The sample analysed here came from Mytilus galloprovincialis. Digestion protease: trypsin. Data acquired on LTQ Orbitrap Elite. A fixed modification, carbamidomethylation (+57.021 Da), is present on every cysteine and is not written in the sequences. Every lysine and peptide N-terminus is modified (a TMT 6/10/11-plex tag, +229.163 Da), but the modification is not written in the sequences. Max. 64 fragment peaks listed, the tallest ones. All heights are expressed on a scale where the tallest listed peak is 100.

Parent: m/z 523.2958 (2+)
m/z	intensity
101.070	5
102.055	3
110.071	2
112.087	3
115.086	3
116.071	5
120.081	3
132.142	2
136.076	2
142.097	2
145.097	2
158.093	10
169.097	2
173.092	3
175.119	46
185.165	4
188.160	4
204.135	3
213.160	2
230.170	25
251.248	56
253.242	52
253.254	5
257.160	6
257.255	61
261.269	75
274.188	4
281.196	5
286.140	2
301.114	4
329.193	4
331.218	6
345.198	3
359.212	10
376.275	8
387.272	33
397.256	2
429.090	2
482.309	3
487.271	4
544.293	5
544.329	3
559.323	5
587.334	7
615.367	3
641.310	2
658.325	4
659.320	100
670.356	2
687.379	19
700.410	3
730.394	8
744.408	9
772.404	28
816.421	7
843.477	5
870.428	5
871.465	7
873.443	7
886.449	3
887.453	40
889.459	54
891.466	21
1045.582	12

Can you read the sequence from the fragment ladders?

Precursor at m/z 523.2958 and 2+, hence neutral mass 1044.577 Da.

y ladder, starting at 19.018 for water plus a proton, read from the C-terminus:
y1 175.119: +156.101 = R
y2 274.188: +99.069 = V
y3 387.272: +113.084 = L/I
y5 559.323: +172.051 = possibly D + G (order not shown)
y6 687.379: +128.056 = Q
From the final y ion to the full peptide (MH+): 358.21 = E with the terminal +229.16

Start at 1.007 (a proton) and follow the b series from the N-terminus:
b1 359.212: +358.205 = E with the terminal +229.16
b2 487.271: +128.059 = Q
b3 544.293: +57.022 = G
b4 659.320: +115.027 = D
b5 772.404: +113.084 = L/I
b6 871.465: +99.061 = V
Between the last b ion and the whole peptide (MH+ - H2O): 156.11 = R

It matches EQGDLVR, which is 1044.577 Da by calculation. These steps cannot tell L from I.

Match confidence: almost certain, 99%
Ion assignments: 175.119 -> y1 | 274.188 -> y2 | 387.272 -> y3 | 559.323 -> y5 | 687.379 -> y6 | 359.212 -> b1 | 487.271 -> b2 | 544.293 -> b3 | 659.320 -> b4 | 772.404 -> b5 | 871.465 -> b6 | 158.093 -> y1-NH3 | 257.160 -> y2-NH3 | 670.356 -> y6-NH3 | 641.310 -> b4-H2O | 331.218 -> a1 | 744.408 -> a5 | 843.477 -> a6 | 1045.582 -> parent | 286.140 -> internal GDL | 301.114 -> internal QGD | 101.070 -> immonium Q | 102.055 -> immonium E | 112.087 -> immonium R-NH3 | 230.170 -> cleaved tag